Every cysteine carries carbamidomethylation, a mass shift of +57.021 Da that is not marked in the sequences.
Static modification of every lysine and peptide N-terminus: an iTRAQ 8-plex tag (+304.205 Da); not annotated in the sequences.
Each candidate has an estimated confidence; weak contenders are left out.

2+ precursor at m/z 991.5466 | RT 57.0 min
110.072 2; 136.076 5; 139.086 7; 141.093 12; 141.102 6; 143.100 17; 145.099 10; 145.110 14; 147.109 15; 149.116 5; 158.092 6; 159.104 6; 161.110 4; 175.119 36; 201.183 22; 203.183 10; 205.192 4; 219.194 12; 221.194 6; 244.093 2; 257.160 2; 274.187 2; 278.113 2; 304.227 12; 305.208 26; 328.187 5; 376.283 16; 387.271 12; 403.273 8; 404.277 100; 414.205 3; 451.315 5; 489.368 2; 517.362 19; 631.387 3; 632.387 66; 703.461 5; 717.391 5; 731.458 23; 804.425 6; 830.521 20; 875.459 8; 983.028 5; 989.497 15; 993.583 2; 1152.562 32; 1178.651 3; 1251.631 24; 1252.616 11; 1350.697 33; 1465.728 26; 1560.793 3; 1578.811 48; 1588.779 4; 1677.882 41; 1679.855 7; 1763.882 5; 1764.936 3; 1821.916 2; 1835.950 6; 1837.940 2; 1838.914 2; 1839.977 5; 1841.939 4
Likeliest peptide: VLDVVYNASSNELVR
How sure: almost certain, 99%
PTMs: only the fixed ones; Calculated mass: 1981.0787 Da; Error: -0.0 ppm; Matched intensity: 63%; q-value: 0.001
Annotated peaks: y1 = 175.119, y2 = 274.187, y3 = 387.271, y6 = 717.391, y7 = 804.425, y8 = 875.459, y9 = 989.497, y10 = 1152.562, y11 = 1251.631, y12 = 1350.697, y13 = 1465.728, y14 = 1578.811, b1 = 404.277, b2 = 517.362, b3 = 632.387, b4 = 731.458, b5 = 830.521, b6 = 993.583, y1-NH3 = 158.092, y2-NH3 = 257.160, y14-H2O = 1560.793, a1 = 376.283, a2 = 489.368, a4 = 703.461, prec-NH3²⁺ = 983.028, int(NE) = 244.093, int(YN) = 278.113, int(LDV) = 328.187, Imm-Y = 136.076

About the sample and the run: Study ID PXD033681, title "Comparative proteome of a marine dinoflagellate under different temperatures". Derived from Prorocentrum donghaiense. Conditions of this sample: material: cells; medium: K medium in filtered seawater (30 psu); itraq mix: 19, 22, 25 and 28 °C, two biological replicates each. Cleavage enzyme: trypsin. Note that the data were acquired on Q Exactive with HCD fragmentation.